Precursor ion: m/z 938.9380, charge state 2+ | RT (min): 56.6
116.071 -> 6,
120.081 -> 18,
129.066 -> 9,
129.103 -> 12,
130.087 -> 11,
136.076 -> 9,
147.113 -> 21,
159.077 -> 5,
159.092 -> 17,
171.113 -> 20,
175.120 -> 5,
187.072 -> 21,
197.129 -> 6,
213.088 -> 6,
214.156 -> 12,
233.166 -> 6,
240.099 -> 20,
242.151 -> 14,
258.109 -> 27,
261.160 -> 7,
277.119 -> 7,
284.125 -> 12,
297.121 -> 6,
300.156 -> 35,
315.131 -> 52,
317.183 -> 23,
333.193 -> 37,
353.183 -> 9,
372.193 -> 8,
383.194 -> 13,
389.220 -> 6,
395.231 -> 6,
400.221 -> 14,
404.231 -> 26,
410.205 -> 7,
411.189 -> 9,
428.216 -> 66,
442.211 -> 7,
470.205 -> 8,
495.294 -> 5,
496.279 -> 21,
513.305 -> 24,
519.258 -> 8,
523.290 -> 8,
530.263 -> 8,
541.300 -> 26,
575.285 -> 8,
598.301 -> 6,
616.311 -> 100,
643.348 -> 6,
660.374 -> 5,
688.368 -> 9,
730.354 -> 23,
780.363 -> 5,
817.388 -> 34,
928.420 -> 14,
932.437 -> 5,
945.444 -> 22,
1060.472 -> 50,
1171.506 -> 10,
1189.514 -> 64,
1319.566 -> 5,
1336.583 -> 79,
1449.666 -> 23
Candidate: LGEQLFEDQSNPDAWK (99%)
Formula: C83H121N21O29 | Calculated monoisotopic mass: 1875.8639 Da | Matched intensity: 87% | Bond coverage: 14 of 15 | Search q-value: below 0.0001 | Residues the ladder does not order: L1-G2
Peak assignments:
147.113 → y_1
333.193 → y_2
404.231 → y_3
519.258 → y_4
616.311 → y_5
730.354 → y_6
817.388 → y_7
945.444 → y_8
1060.472 → y_9
1189.514 → y_10
1336.583 → y_11
1449.666 → y_12
171.113 → b_2
300.156 → b_3
428.216 → b_4
541.300 → b_5
688.368 → b_6
932.437 → b_8
129.103 → y_1-H2O
130.087 → y_1-NH3
598.301 → y_5-H2O
928.420 → y_8-NH3
1171.506 → y_10-H2O
1319.566 → y_11-NH3
780.363 → y_13-H2O 2+
410.205 → b_4-H2O
411.189 → b_4-NH3
523.290 → b_5-H2O
400.221 → a_4
513.305 → a_5
660.374 → a_6
159.077 → int. GE-CO
187.072 → int. GE
213.088 → int. PD
214.156 → int. QL-CO
233.166 → int. LF-CO
240.099 → int. EQ-H2O
242.151 → int. QL
258.109 → int. EQ
261.160 → int. LF
277.119 → int. FE
284.125 → int. PDA
297.121 → int. GEQ-H2O
315.131 → int. GEQ
389.220 → int. QLF
470.205 → int. PDAW
120.081 → imm F
159.092 → imm W

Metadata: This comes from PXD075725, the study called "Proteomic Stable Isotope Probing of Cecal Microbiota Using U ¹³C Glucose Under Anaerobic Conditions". The digest was prepared with trypsin. The instrument was Orbitrap Fusion Lumos, and the fragmentation method was HCD.